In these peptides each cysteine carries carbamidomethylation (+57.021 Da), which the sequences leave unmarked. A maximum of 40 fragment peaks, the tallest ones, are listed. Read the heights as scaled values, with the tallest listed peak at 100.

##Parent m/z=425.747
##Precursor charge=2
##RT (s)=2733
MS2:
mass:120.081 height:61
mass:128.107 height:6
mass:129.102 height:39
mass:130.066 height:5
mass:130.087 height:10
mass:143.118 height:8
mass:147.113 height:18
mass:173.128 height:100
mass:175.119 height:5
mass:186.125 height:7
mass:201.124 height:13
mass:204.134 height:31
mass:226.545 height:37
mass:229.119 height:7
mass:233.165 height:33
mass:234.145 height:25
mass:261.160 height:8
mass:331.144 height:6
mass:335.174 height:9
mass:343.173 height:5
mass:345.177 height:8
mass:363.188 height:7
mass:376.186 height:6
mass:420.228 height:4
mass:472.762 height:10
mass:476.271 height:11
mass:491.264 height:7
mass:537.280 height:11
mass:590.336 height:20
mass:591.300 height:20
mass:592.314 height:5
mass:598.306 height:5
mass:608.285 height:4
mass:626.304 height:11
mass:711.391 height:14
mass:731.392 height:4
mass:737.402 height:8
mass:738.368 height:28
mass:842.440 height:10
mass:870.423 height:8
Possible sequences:
#1 LFVACIK | very strong
Chemical formula: C40H67N9O9S; Precursor neutral mass: 849.479 Da
Annotation:
F immonium: 120.081
y1-H2O: 129.102
y1-NH3: 130.087
y1: 147.113
a2: 233.165
b2: 261.160
int. VAC: 331.144
y3: 420.228
y4: 491.264
y5: 590.336
b5: 591.300
y6: 737.402

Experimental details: The specimen is from Fomitopsis pinicola. The protease here was trypsin. Instrument of acquisition: Orbitrap Exploris 480.